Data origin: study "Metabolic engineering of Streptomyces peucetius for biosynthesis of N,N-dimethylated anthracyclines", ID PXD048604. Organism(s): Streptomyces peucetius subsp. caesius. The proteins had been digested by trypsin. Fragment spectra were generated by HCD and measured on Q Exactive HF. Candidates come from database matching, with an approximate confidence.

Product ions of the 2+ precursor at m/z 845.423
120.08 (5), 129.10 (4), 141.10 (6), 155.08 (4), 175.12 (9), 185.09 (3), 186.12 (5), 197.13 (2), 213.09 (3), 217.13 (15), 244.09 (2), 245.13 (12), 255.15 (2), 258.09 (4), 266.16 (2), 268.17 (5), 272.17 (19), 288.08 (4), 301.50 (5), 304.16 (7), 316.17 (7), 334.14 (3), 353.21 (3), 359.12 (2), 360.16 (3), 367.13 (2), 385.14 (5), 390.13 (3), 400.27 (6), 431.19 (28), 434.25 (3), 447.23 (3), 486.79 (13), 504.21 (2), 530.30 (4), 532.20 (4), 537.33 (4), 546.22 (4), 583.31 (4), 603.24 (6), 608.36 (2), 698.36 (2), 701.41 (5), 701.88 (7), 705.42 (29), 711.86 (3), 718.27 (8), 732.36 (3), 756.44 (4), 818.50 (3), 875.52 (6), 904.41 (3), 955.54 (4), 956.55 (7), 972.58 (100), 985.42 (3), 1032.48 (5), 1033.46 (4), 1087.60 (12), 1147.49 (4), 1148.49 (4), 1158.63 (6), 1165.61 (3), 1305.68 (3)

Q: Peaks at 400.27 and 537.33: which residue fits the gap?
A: Gap 137.06: histidine (H), residue mass 137.06.

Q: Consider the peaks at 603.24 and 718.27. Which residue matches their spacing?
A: Peak-to-peak difference 115.03; matches aspartate (D), residue mass 115.03.

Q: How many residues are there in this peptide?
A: Its length is 16 residues.

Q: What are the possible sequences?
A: GDDPFADPGLPAHKPR
Probability: 0.99

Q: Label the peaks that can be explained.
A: 120.08 is imm. F | 155.08 is PG internal | 175.12 is y1 | 185.09 is DP-CO internal | 213.09 is DP internal | 217.13 is PF-CO internal | 245.13 is PF internal | 266.16 is HK internal | 268.17 is PGL internal | 272.17 is y2 | 288.08 is b3 | 316.17 is PFA internal | 334.14 is FAD internal | 360.16 is DPF internal | 367.13 is b4-H2O | 385.14 is b4 | 400.27 is y3 | 431.19 is DPFA internal | 434.25 is PAHK internal | 486.79 is y9^2 | 504.21 is a5 | 532.20 is b5 | 537.33 is y4 | 603.24 is b6 | 608.36 is y5 | 701.88 is y13^2 | 705.42 is y6 | 718.27 is b7 | 818.50 is y7 | 875.52 is y8 | 955.54 is y9-NH3 | 972.58 is y9 | 985.42 is b10 | 1087.60 is y10 | 1158.63 is y11